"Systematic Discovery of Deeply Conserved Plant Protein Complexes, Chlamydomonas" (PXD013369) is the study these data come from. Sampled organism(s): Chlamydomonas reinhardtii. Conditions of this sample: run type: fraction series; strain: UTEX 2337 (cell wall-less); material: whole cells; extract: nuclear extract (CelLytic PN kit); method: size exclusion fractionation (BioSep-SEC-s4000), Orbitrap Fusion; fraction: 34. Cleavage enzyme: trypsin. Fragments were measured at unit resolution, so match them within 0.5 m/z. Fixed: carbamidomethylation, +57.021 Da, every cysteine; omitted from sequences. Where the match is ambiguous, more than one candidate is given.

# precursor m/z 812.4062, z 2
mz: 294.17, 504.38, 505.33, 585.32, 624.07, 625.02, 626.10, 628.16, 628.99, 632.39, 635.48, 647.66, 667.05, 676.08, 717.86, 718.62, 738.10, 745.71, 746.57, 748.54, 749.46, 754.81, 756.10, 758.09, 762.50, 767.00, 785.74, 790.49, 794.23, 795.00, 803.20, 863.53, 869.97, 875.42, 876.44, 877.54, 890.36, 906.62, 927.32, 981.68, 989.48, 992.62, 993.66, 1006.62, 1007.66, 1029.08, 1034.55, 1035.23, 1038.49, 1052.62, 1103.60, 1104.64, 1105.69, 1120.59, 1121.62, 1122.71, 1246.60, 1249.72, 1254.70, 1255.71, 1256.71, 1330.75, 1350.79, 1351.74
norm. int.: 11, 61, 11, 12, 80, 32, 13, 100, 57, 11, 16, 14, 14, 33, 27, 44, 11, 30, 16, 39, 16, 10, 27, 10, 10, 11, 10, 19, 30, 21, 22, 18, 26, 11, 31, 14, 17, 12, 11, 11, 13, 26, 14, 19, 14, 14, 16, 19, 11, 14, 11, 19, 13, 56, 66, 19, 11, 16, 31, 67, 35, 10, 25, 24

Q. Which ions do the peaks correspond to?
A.
ion	m/z
y2 +FK	294.17
y4 +PL	504.38
y5 +M	635.48
y6 +L	748.54
y7 +D	863.53
y8 +E	992.62
y9 +E	1121.62
y10 +K	1249.72
y11 +T	1350.79
y11(2+)	676.08
y12(2+) +C	756.10
b5	632.39
b7 +ED	876.44
b8 +L	989.48
b9 +M	1120.59
b11 +PL	1330.75
y9-NH3	1104.64
b9-NH3 or y9-H2O	1103.60
y4 M+1	505.33
y6 M+1	749.46
b7 M+1	877.54
y8 M+1	993.66
y9-NH3 M+1	1105.69
y9 M+1	1122.71
y11 M+1	1351.74

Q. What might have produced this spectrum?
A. LCTKEEDLMPLFK [confident, 99%]

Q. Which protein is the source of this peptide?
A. Biotin carboxylase (CHLRE_08g359350v5, A0A2K3DGE7), residues 212 to 224.

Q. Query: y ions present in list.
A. y2, y4, y5, y6, y7, y8, y9, y10, y11 and y12.